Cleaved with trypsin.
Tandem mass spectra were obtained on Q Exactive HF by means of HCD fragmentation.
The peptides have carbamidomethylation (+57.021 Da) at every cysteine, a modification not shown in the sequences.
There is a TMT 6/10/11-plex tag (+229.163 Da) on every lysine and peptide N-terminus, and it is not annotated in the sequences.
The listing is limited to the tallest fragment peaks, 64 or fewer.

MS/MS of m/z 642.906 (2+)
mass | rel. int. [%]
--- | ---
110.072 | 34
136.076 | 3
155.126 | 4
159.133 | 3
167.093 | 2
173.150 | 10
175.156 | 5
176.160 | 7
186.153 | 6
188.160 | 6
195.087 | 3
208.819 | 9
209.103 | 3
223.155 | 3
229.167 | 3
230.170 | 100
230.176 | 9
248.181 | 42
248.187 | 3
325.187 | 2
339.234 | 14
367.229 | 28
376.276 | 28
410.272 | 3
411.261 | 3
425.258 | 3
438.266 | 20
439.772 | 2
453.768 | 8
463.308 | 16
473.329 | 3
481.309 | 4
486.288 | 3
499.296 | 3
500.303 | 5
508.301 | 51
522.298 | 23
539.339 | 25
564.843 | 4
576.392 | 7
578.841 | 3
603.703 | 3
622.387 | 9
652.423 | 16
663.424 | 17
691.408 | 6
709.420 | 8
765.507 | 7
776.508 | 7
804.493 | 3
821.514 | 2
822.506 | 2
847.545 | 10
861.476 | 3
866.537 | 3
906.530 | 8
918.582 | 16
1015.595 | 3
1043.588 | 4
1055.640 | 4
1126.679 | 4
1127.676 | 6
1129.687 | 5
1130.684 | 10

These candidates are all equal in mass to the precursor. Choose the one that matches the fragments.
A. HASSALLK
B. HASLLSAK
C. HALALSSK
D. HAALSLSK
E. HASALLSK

Best fit: D
b and y ions that find a matching peak: 5 for A, 5 for B, 9 for C, 12 for D and 9 for E.

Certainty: 0.99
Interpreted peaks:
110.072 → immonium H
230.170 → whole tag
339.234 → a1
367.229 → b1
376.276 → y1
410.272 → a2
438.266 → b2
463.308 → y2
481.309 → a3
576.392 → y3
622.387 → b4
663.424 → y4
691.408 → b5-H2O
709.420 → b5
776.508 → y5
804.493 → b6-H2O
822.506 → b6
847.545 → y6
918.582 → y7